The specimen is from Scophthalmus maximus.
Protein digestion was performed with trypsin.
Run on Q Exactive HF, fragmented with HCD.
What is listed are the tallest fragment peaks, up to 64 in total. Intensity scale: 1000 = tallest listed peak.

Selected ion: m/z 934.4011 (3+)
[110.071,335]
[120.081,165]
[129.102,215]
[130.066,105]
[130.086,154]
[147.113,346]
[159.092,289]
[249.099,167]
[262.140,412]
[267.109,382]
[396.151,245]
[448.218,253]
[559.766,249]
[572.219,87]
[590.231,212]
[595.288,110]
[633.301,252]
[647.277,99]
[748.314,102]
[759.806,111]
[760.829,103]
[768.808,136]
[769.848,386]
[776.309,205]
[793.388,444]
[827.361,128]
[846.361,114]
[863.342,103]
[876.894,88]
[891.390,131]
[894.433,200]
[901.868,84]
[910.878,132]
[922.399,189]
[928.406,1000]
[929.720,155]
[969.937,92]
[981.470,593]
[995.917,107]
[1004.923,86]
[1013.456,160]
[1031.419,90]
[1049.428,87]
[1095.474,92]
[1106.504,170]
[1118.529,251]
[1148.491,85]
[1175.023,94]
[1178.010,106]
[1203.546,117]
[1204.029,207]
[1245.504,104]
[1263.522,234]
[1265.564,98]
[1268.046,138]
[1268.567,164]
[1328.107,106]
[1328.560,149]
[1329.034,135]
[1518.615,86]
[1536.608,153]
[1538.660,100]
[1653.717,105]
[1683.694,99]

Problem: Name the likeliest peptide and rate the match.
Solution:
1. EHEGHWSWVDGTDFHSTPTFWDK 99%

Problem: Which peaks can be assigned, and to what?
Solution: 110.071 is immonium H, 120.081 is immonium F, 129.102 is y1-H2O, 130.086 is y1-NH3, 147.113 is y1, 159.092 is immonium W, 249.099 is b2-H2O, 262.140 is y2, 267.109 is b2, 396.151 is b3, 448.218 is y3, 559.766 is y9²⁺, 572.219 is b5-H2O, 590.231 is b5, 595.288 is y4, 633.301 is y10²⁺, 748.314 is a6, 759.806 is b13-H2O²⁺, 768.808 is b13²⁺, 769.848 is y13²⁺, 776.309 is b6, 793.388 is y6, 827.361 is y14²⁺, 863.342 is b7, 876.894 is y15²⁺, 891.390 is y22³⁺, 894.433 is y7, 901.868 is b15-H2O²⁺, 910.878 is b15²⁺, 928.406 is precursor-H2O³⁺, 969.937 is y16²⁺, 981.470 is y8, 995.917 is b17-H2O²⁺, 1004.923 is b17²⁺, 1013.456 is y17²⁺, 1031.419 is b8-H2O, 1049.428 is b8, 1106.504 is y18²⁺, 1118.529 is y9, 1148.491 is b9, 1175.023 is y19²⁺, 1203.546 is y20²⁺, 1245.504 is b10-H2O, 1263.522 is b10, 1268.046 is y21²⁺, 1518.615 is b13-H2O, 1536.608 is b13, 1653.717 is y14, 1683.694 is b14